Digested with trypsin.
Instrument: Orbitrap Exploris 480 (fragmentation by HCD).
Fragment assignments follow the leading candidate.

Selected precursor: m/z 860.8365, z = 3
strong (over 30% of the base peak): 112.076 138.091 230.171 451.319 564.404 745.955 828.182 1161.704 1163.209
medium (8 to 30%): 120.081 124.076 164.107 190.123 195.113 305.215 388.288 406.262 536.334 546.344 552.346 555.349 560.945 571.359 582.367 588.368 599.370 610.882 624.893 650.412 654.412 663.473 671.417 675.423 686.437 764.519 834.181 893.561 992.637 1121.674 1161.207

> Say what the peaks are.
y_1 +K(+304.21) 451.319
y_2 +I 564.404
y_3 +V 663.473
y_4 +T 764.519
y_5 +E 893.561
y_6 +V 992.637
y_7 +E 1121.674
b_1 +(+304.21)-T 406.262
b_3-H3PO4 588.368
b_6-H3PO4^2 624.893
b_8-H3PO4^2 745.955
precursor-H3PO4^3 828.182
whole tag 305.215

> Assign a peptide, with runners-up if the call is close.
1. (+304.21)-TLS(+79.97)EVK(+304.21)LEVETVIK(+304.21)	probable, 90%

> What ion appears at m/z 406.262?
m/z 406.262 is assigned as b_1, that is, the first residue (T), charge 1+.